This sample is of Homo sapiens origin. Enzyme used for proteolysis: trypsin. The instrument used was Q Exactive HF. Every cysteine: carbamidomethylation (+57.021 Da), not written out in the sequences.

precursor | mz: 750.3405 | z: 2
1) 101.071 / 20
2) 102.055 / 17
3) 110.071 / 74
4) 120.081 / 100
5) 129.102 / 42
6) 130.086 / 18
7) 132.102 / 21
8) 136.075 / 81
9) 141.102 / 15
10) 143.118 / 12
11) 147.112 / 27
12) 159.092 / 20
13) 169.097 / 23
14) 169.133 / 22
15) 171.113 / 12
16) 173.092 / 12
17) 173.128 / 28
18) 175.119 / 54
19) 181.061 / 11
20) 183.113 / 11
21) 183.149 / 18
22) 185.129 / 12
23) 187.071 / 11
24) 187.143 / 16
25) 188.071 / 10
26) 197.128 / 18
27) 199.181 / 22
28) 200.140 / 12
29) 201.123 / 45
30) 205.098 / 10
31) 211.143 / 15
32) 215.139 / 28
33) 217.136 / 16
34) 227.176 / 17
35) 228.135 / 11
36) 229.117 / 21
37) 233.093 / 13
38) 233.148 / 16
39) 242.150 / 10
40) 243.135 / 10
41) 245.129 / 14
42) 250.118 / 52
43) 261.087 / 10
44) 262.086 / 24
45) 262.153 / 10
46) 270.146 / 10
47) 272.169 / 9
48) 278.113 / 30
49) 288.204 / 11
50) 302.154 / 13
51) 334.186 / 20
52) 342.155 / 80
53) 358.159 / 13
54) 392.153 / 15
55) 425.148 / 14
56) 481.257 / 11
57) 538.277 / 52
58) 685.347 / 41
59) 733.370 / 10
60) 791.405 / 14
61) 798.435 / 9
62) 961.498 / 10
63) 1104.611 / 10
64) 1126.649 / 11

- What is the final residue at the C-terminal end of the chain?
  W, that is, tryptophan.

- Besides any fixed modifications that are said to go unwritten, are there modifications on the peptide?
  Yes. To be listed: oxidation on M4.

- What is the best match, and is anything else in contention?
  1) NYNM[Oxidation]YIFPVHW | very strong, 99%

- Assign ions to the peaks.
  {"120.081": "Imm-F", "136.075": "Imm-Y", "342.155": "y2", "110.071": "Imm-H", "538.277": "y4", "250.118": "a2", "685.347": "y5", "278.113": "b2", "262.086": "internal-NM[Oxidation]", "169.133": "internal-PV-CO", "334.186": "internal-PVH", "159.092": "Imm-W", "197.128": "internal-PV", "217.136": "internal-FP-CO", "392.153": "b3", "425.148": "internal-YNM[Oxidation]", "245.129": "internal-FP", "481.257": "y7^2+", "205.098": "y1", "961.498": "y7", "261.087": "b2-NH3", "798.435": "y6"}

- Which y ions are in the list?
  y1, y2, y4, y5, y6 and y7.

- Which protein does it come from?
  SPARC (SPARC, P09486), residues 223 to 233.